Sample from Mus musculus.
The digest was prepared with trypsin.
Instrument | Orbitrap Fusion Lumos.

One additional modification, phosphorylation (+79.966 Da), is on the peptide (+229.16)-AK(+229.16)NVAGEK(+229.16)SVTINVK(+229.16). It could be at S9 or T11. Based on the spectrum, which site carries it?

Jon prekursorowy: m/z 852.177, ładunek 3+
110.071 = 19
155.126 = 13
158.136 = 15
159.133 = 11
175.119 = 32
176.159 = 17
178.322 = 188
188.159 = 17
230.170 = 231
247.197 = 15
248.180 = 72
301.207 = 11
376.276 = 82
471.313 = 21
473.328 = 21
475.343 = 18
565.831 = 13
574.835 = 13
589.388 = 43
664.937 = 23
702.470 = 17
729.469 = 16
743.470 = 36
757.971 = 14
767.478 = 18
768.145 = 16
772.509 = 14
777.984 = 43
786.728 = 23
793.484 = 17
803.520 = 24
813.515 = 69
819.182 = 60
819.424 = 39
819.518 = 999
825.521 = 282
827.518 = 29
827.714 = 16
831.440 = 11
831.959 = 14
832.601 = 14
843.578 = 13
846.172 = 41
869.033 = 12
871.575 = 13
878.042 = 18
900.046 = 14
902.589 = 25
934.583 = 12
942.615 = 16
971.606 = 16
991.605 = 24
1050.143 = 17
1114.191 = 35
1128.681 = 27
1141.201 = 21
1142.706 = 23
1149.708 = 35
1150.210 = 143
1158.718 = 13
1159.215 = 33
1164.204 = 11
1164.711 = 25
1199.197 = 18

The ions y5 at 803.520 and y6 at 902.589 fit S9 and not T11. The site is S9, and the peptide is written (+229.16)-AK(+229.16)NVAGEK(+229.16)S(+79.97)VTINVK(+229.16).

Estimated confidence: almost certain
Fragment assignments:
mz,ion
376.276,y1
475.343,y2
589.388,y3
702.470,y4
803.520,y5
902.589,y6
301.207,b1
772.509,b3
871.575,b4
942.615,b5
1128.681,b7
743.470,b8 2+
971.606,y7-H3PO4
664.937,y8-H3PO4 2+
757.971,y10-H3PO4 2+
793.484,y11-H3PO4 2+
900.046,y13-H3PO4 2+
777.984,b9-H3PO4 2+
827.518,b10-H3PO4 2+
878.042,b11-H3PO4 2+
934.583,b12-H3PO4 2+
991.605,b13-H3PO4 2+
843.578,a4
819.518,prec-H3PO4 3+
846.172,prec-H2O 3+
230.170,cleaved tag